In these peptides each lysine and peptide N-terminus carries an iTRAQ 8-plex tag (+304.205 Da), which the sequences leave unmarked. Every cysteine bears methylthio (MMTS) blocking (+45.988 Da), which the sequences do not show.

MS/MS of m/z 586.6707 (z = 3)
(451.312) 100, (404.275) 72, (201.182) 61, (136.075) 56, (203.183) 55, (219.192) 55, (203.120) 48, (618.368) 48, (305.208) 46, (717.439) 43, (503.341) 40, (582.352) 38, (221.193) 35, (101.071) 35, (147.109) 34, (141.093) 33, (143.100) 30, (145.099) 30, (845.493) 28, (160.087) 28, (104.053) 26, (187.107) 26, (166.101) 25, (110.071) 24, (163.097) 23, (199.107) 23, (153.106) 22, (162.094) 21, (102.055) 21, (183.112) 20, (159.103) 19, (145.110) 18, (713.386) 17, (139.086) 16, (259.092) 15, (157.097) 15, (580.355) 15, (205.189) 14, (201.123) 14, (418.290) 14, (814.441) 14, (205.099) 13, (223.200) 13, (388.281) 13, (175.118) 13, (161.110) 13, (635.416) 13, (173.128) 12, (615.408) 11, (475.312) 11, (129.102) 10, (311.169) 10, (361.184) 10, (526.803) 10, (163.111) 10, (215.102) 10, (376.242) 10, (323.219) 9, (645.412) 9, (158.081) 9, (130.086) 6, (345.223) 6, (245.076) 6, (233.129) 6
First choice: VVN(+0.98)VQVTMMK, probability 99%
Modifications: deamidation on N3 | Elemental formula: C63[13C]14H136N18[15N]2O21S2 | Theoretical neutral mass: 1757.0041 Da | Explained intensity: 33% | Residues the ladder does not order: none
Matched peaks: 451.312 is y1, 404.275 is b1, 618.368 is b3, 305.208 is whole tag, 717.439 is b4, 503.341 is b2, 582.352 is y2, 101.071 is immonium Q, 845.493 is b5, 104.053 is immonium M, 713.386 is y3, 814.441 is y4

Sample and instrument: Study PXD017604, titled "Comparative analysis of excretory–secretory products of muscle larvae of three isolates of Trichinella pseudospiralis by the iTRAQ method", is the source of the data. Organism: Trichinella pseudospiralis. Sample details: material: excretory-secretory products of muscle larvae; time: muscle larva stage; isolates mixed: USA, Australia, Russia (2 channels each). Peptides were produced with trypsin as the protease. Instrument: Q Exactive.